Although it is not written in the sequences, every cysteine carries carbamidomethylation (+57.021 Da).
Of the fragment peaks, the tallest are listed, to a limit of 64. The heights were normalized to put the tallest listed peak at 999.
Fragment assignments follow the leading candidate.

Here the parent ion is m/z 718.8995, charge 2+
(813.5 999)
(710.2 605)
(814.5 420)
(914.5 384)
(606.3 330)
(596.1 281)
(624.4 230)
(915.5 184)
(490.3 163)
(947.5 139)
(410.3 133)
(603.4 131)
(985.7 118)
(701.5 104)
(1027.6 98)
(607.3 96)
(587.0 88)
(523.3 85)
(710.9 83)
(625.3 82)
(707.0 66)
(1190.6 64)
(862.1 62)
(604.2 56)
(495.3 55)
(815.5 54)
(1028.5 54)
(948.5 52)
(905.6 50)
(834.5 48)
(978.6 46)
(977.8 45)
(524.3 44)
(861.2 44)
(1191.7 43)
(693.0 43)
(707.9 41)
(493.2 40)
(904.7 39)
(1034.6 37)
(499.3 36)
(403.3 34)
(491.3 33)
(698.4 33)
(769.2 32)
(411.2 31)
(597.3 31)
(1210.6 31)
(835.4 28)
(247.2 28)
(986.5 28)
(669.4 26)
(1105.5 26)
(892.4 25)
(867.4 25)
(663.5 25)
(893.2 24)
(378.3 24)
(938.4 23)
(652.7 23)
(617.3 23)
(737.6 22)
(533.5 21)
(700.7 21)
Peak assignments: 403.3 y3+ +NNR, 490.3 y4+ +S, 603.4 y5+ +L, 813.5 y7+ +PL, 914.5 y8+ +T, 1027.6 y9+ +L, 1190.6 y10+ +Y, 596.1 y10++, 669.4 y11++ +F, 247.2 b2+ +VF, 410.3 b3+ +Y, 523.3 b4+ +L, 624.4 b5+ +T, 834.5 b7+ +PL, 947.5 b8+ +L, 1034.6 b9+ +S, 698.4 y6-H2O+, 587.0 y10-H2O++, 606.3 b5-H2O+, 495.3 a4+, 710.2 precursor-H2O++, 411.2 b3+ iso1, 491.3 y4+ iso1, 607.3 b5-H2O+ iso1, 625.3 b5+ iso1, 814.5 y7+ iso1, 835.4 b7+ iso1, 915.5 y8+ iso1, 948.5 b8+ iso1, 1028.5 y9+ iso1, 1191.7 y10+ iso1
ID: VFYLTPLLSNNR (confidence 0.99)
Modified residues: none
Chemical formula: C67H105N17O18
Calculated mass: 1435.7823 Da
Bond coverage: 8 of 11
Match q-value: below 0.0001
Protein's organism: Magallana gigas
Residues the ladder does not order: P6-L7, N10-R12

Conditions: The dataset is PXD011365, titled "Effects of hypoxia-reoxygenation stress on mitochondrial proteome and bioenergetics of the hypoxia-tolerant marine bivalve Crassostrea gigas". The sample was sourced from Magallana gigas. Experimental condition: material: gill mitochondria; extract: phosphoprotein-enriched mitochondrial proteins. Enzyme: trypsin. The fragment scans are low resolution (about ±0.5 m/z).